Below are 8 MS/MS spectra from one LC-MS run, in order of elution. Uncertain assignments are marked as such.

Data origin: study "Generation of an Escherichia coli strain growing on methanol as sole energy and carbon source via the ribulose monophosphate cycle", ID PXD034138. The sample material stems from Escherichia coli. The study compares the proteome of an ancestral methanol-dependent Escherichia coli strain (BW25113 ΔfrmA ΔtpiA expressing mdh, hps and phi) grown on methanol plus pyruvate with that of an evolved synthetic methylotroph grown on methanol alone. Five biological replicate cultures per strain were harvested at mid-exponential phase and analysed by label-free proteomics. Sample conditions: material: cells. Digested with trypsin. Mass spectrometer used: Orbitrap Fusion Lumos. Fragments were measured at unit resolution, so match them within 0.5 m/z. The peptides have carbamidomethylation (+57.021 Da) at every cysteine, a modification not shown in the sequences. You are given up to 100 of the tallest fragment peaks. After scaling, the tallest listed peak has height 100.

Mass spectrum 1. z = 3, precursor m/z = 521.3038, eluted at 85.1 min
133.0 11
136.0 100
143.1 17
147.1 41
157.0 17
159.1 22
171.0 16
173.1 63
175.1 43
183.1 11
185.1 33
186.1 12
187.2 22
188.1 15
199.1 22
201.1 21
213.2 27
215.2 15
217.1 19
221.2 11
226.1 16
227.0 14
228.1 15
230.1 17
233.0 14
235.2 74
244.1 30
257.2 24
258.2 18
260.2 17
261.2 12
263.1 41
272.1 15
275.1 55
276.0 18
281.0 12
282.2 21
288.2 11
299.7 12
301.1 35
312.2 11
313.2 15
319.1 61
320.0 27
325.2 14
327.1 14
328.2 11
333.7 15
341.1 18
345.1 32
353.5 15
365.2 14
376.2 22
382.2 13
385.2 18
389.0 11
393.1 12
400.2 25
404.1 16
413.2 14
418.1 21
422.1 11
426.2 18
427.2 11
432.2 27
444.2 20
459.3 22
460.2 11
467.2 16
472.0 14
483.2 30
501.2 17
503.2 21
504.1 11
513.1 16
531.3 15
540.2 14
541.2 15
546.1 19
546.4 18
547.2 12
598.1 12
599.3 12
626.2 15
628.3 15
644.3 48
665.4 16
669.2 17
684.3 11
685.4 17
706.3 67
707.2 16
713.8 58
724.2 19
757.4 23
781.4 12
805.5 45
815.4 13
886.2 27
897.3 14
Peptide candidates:
- TN[+0.9840]KVSLIVCSALKK - 98%
Calculated mass: 1560.8909 Da
Intensity explained: 23%
Bonds covered: 10 of 13
Organism: Escherichia coli
What each peak is: 147.1 is y1, 275.1 is y2, 459.3 is y4, 546.4 is y5, 706.3 is y6, 805.5 is y7, 217.1 is b2, 345.1 is b3, 173.1 is b3++, 444.2 is b4, 531.3 is b5, 757.4 is b7, 327.1 is b3-H2O, 426.2 is b4-H2O, 644.3 is b6 or b12++, 707.2 is y6 13C

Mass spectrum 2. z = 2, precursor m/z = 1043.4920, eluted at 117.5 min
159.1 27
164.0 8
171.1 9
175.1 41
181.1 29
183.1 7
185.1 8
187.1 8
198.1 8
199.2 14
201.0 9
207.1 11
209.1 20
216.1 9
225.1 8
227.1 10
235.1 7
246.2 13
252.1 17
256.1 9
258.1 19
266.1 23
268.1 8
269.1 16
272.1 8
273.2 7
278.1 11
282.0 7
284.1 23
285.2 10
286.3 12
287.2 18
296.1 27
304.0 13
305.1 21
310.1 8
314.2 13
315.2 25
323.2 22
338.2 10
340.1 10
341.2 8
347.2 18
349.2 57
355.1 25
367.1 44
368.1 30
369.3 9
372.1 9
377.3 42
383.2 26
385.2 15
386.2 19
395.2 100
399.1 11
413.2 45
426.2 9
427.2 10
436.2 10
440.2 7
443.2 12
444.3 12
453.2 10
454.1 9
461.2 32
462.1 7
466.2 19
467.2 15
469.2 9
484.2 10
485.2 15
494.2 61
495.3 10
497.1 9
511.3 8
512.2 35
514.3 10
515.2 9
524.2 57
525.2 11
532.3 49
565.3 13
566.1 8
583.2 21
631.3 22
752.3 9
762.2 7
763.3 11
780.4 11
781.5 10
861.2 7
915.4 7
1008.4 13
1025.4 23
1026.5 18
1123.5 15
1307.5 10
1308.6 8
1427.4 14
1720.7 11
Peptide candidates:
- [+43.0058]-HANPCGVAIGNSILDAYDR - 35%
What each peak is: 175.1 is y1, 453.2 is y3, 524.2 is y4, 752.3 is y6, 1123.5 is y10, 1307.5 is y12, 1720.7 is y16, 861.2 is y16++, 181.1 is b1, 252.1 is b2, 272.1 is y2-H2O, 436.2 is y3-NH3, 235.1 is b2-NH3, 349.2 is b3-NH3, 762.2 is b7-NH3, 338.2 is a3, 525.2 is y4 13C, 1308.6 is y12 13C

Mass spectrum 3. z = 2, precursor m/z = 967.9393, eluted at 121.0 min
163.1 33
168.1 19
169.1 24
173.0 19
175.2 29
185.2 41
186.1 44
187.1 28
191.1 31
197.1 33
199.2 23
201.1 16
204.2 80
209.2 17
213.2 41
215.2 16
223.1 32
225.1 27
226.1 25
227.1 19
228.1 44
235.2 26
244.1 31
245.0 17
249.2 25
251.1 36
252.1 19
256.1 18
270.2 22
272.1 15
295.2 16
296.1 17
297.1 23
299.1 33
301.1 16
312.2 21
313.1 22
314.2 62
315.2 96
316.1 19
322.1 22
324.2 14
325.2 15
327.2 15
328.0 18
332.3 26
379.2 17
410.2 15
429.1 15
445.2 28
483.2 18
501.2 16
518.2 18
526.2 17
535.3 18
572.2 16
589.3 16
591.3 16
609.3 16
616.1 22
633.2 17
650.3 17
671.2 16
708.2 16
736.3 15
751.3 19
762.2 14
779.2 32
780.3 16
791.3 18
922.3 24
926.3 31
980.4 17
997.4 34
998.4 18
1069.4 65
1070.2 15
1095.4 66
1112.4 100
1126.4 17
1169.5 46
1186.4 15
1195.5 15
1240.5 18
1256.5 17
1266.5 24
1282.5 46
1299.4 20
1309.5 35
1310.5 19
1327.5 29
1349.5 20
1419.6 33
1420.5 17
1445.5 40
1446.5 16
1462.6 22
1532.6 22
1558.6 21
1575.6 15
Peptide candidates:
- [+43.0058]-FMGRDEFADGASYLQGK - 85%
Calculated mass: 1933.8629 Da
Intensity explained: 38%
Bonds covered: 15 of 16
Organism: Escherichia coli
What each peak is: 204.2 is y2, 332.3 is y3, 445.2 is y4, 191.1 is b1, 322.1 is b2, 379.2 is b3, 535.3 is b4, 650.3 is b5, 779.2 is b6, 926.3 is b7, 997.4 is b8, 1112.4 is b9, 1169.5 is b10, 1240.5 is b11, 1327.5 is b12, 186.1 is y2-H2O, 314.2 is y3-H2O, 315.2 is y3-NH3, 591.3 is y5-NH3, 518.2 is b4-NH3, 633.2 is b5-NH3, 762.2 is b6-NH3, 980.4 is b8-NH3, 1095.4 is b9-NH3, 163.1 is a1, 751.3 is a6, 1462.6 is a13, 780.3 is b6 13C, 998.4 is b8 13C

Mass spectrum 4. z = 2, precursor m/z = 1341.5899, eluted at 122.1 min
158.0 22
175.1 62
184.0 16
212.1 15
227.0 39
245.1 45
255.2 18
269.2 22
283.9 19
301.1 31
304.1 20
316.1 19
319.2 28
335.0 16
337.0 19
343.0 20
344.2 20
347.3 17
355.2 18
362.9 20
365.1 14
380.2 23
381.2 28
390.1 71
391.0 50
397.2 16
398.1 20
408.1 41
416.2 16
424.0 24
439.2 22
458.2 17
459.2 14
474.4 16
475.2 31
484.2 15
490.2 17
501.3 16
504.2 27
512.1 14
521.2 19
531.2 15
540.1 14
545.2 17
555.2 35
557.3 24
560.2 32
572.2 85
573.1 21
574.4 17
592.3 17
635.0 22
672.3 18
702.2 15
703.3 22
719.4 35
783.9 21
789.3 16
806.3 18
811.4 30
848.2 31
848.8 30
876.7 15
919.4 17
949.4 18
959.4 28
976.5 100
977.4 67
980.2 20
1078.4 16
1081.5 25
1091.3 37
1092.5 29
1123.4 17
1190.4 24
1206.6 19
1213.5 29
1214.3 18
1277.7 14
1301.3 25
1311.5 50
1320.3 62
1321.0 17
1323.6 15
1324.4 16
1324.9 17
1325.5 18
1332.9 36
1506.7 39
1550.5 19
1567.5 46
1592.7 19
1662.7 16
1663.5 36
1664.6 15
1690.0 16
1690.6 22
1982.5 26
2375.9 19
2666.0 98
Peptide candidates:
- [+43.0058]-GGSYIYSSEEGFRDDIGSFPNGER - 85%
Calculated mass: 2681.1630 Da
Intensity explained: 41%
Bonds covered: 16 of 23
Organism: Escherichia coli
What each peak is: 175.1 is y1, 304.1 is y2, 475.2 is y4, 572.2 is y5, 719.4 is y6, 806.3 is y7, 976.5 is y9, 1091.3 is y10, 1206.6 is y11, 783.9 is y14++, 848.2 is y15++, 1081.5 is y19++, 158.0 is b2, 245.1 is b3, 408.1 is b4, 521.2 is b5, 1320.3 is b12, 344.2 is y3-NH3, 458.2 is y4-NH3, 555.2 is y5-NH3, 702.2 is y6-NH3, 789.3 is y7-NH3, 227.0 is b3-H2O, 390.1 is b4-H2O, 380.2 is a4, 959.4 is a9 or y9-NH3, 1332.9 is p-H2O++, 573.1 is y5 13C, 977.4 is y9 13C, 1092.5 is y10 13C

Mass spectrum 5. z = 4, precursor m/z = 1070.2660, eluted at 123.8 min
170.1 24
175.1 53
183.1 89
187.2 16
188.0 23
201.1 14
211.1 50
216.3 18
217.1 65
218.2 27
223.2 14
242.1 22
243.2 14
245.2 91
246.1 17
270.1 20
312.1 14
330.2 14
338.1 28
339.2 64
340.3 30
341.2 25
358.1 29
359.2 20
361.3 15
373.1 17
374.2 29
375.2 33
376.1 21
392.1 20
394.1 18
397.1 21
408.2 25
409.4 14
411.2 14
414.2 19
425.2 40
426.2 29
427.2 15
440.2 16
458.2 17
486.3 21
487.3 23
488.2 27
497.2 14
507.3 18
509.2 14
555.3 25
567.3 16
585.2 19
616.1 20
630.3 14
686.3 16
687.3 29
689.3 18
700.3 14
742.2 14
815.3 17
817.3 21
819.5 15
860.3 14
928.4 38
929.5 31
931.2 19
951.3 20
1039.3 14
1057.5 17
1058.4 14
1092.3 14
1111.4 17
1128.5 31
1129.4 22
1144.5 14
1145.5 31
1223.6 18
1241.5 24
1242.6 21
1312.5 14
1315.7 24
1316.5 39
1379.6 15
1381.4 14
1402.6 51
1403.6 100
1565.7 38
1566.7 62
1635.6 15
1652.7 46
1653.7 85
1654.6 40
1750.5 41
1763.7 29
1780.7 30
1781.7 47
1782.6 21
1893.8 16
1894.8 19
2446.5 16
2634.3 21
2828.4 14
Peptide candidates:
- FIEQDPEGQYGLEAAFRSVFPIQSYSGNSELQYVSYR selected as M+3 - 85%
Calculated mass: 4274.0233 Da
Intensity explained: 26%
Bonds covered: 16 of 36
Organism: Escherichia coli
What each peak is: 175.1 is y1, 338.1 is y2, 425.2 is y3, 687.3 is y5, 815.3 is y6, 928.4 is y7, 1057.5 is y8, 1144.5 is y9, 630.3 is y10++, 1315.7 is y11, 1402.6 is y12, 1565.7 is y13, 1652.7 is y14, 1780.7 is y15, 1893.8 is y16, 689.3 is b12++, 1312.5 is b23++, 1566.7 is b28++, 507.3 is y4-NH3, 1241.5 is y10-NH3, 1763.7 is y15-NH3, 408.2 is y3-NH3 or y6++, 1058.4 is y8 13C, 1242.6 is y10-NH3 13C, 1894.8 is y16 13C

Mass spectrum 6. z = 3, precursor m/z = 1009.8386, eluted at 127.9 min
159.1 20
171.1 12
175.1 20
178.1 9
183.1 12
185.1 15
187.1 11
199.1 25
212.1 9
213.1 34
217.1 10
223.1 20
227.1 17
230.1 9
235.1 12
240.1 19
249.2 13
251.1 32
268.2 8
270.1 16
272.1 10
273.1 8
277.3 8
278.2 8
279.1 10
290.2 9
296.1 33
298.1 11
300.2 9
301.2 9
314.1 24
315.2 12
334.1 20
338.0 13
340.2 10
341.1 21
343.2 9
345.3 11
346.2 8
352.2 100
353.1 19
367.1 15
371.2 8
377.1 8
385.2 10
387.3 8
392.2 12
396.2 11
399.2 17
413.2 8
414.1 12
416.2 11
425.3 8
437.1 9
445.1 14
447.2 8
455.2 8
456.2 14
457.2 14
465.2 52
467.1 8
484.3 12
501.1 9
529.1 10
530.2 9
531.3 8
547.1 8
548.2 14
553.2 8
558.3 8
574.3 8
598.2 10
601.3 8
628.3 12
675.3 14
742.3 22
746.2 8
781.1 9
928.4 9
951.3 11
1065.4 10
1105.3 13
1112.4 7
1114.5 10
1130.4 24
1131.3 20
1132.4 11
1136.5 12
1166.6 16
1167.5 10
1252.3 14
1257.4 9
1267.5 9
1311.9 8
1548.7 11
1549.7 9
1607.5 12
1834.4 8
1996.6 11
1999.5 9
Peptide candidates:
- TLHIYNWSDYIAPDTVANFEKETGIK selected as M+2 - 99%
Calculated mass: 3024.4869 Da
Intensity explained: 29%
Bonds covered: 12 of 25
Organism: Escherichia coli
What each peak is: 547.1 is y5, 675.3 is y6, 951.3 is y8, 1065.4 is y9, 1136.5 is y10, 1548.7 is y14, 352.2 is b3, 465.2 is b4, 628.3 is b5, 742.3 is b6, 928.4 is b7, 1130.4 is b9, 334.1 is b3-H2O, 447.2 is b4-H2O, 1112.4 is b9-H2O, 187.1 is a2, 159.1 is Imm-W, 353.1 is b3 13C, 1131.3 is b9 13C, 1549.7 is y14 13C

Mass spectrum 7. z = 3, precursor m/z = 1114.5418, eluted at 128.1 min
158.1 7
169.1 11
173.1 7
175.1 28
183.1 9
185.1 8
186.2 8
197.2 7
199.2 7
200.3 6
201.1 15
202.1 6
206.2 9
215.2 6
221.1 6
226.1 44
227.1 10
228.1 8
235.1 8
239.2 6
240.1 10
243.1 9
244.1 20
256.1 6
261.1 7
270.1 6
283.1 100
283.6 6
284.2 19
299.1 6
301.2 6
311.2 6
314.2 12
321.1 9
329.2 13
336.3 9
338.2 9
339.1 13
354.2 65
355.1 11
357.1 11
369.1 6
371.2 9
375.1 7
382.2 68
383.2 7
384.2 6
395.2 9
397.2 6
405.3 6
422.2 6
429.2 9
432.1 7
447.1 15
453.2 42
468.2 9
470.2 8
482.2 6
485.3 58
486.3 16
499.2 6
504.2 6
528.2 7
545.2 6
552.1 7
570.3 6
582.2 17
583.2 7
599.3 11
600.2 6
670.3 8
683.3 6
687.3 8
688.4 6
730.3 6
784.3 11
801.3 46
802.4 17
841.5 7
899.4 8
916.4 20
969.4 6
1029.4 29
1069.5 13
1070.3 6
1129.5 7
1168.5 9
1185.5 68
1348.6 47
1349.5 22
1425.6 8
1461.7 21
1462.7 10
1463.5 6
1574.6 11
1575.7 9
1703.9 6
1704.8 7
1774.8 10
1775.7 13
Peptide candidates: not identified

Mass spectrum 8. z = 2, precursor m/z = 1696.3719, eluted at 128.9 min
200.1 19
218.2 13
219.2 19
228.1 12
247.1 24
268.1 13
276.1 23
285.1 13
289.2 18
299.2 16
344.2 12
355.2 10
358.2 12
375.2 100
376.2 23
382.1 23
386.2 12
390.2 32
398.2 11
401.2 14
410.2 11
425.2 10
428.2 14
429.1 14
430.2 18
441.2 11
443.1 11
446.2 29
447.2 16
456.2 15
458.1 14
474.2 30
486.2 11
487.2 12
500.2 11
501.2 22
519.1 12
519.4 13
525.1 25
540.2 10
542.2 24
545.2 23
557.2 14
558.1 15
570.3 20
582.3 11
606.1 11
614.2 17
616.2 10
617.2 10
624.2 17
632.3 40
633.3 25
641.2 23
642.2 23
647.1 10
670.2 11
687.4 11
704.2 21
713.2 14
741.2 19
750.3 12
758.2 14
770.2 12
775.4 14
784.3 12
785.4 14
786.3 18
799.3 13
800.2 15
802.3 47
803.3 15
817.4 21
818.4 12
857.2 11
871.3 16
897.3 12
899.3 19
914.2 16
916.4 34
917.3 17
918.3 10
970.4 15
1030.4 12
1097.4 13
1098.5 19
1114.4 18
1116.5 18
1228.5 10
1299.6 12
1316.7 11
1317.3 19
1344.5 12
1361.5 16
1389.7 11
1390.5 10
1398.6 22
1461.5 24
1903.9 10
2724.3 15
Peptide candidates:
- VFQVAKENNFALPAVNCVGTDSINAVLETAAK selected as M+1 - 85%
Calculated mass: 3389.7289 Da
Intensity explained: 37%
Bonds covered: 12 of 31
Organism: Escherichia coli
What each peak is: 289.2 is y3, 390.2 is y4, 519.1 is y5, 632.3 is y6, 1116.5 is y11, 1389.7 is y14, 247.1 is b2, 375.2 is b3, 474.2 is b4, 545.2 is b5, 1030.4 is b9, 1361.5 is b12, 200.1 is y2-H2O, 501.2 is y5-H2O, 614.2 is y6-H2O, 358.2 is b3-NH3, 456.2 is b4-H2O, 899.3 is b8-NH3, 1344.5 is b12-NH3, 446.2 is a4, 784.3 is b7-H2O or y8-H2O, 785.4 is y8-NH3 or b7-NH3, 802.3 is y8 or b7, 916.4 is y9 or b8, 1098.5 is y11-H2O or y22-H2O++, 376.2 is b3 13C, 1390.5 is y14 13C